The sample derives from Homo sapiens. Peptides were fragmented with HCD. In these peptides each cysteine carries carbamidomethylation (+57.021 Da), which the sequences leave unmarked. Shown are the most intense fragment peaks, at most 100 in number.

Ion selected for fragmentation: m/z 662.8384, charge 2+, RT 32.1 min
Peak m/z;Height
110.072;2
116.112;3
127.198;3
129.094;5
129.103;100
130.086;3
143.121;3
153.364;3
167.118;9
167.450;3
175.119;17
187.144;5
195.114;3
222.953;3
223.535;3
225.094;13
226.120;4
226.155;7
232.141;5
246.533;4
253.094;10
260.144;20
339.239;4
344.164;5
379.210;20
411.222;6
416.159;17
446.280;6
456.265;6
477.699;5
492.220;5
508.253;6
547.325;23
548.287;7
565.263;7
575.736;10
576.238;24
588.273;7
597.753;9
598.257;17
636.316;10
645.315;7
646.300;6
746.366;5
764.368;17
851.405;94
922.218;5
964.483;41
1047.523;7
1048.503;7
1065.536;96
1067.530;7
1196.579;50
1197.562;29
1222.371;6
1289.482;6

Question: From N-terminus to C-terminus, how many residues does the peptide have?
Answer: 11 residues long.

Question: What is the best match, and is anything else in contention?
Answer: KMTISQQEFGR (99%)

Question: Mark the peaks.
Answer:
175.119 y1
232.141 y2
379.210 y3
508.253 y4
636.316 y5
764.368 y6
851.405 y7
964.483 y8
1065.536 y9
1196.579 y10
260.144 b2
746.366 y6-H2O
1047.523 y9-H2O
1048.503 y9-NH3
344.164 b3-NH3
456.265 b4-H2O

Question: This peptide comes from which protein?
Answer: 26S proteasome non-ATPase regulatory subunit 4 (PSMD4, P55036), residues 262 to 272.

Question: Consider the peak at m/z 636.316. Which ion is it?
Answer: The ion observed at m/z 636.316 is y5. It represents the last 5 residues (QEFGR), charge 1+.

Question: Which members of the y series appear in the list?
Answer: y1, y2, y3, y4, y5, y6, y7, y8, y9 and y10.

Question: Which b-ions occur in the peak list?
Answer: b2.